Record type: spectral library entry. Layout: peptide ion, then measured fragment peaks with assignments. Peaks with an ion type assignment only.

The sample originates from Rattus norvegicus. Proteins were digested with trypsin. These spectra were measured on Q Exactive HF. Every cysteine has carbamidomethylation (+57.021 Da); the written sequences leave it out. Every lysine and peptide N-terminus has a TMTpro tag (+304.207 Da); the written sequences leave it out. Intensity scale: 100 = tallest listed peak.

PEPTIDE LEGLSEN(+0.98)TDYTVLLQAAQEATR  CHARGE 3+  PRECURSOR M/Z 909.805
136.076:40.0 <immonium Y>|175.119:16.2 <y1>|276.167:13.3 <y2>|332.109:12.4 <internal SEN(+0.98)>|347.204:14.8 <y3>|
418.299:20.2 <b1>|547.341:20.1 <b2>|604.305:21.9 <y5>|604.362:25.1 <b3>|675.342:56.4 <y6>|
689.452:13.5 <a4>|717.447:94.4 <b4>|746.379:84.1 <y7>|786.468:18.9 <b5-H2O>|804.479:58.8 <b5>|
856.427:10.9 <y8-H2O>|857.414:17.3 <y8-NH3>|874.436:100.0 <y8>|915.511:22.9 <b6-H2O>|933.522:73.6 <b6>|
987.519:93.4 <y9>|1048.548:19.6 <b7>|1100.604:91.3 <y10>|1131.585:11.2 <b8-H2O>|1149.597:47.9 <b8>|
1199.673:31.3 <y11>|1246.613:24.5 <b9-H2O>|1264.625:47.9 <b9>|1300.721:27.9 <y12>|1427.688:14.2 <b10>|
1510.725:41.6 <b11-H2O>|1528.735:28.1 <b11>|1609.794:15.3 <b12-H2O>
Conf.: confident, 99%

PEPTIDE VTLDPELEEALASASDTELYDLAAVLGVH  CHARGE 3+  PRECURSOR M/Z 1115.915
110.071:6.2 <immonium H>|156.077:24.4 <y1>|227.103:10.8 <internal PE>|243.134:11.2 <internal EL>|259.092:12.0 <internal EE>|
312.167:13.5 <y3>|330.129:5.4 <internal EEA>|372.176:8.0 <internal ELE>|404.282:7.8 <b1>|425.251:15.1 <y4>|
469.229:9.5 <internal PELE>|524.319:7.6 <y5>|595.356:11.3 <y6>|598.272:9.3 <internal PELEE>|618.414:11.4 <b3>|
666.394:6.2 <y7>|733.441:100.0 <b4>|779.476:5.8 <y8>|830.494:10.2 <b5>|894.505:7.5 <y9>|
959.536:98.4 <b6>|1057.570:8.1 <y10>|1072.621:77.2 <b7>|1201.663:63.1 <b8>|1330.705:35.4 <b9>|
1401.744:40.8 <b10>|1514.829:11.8 <b11>|1585.870:9.3 <b12>|1602.803:7.8 <y15>|1760.867:5.8 <y17>
Conf.: confident, 99%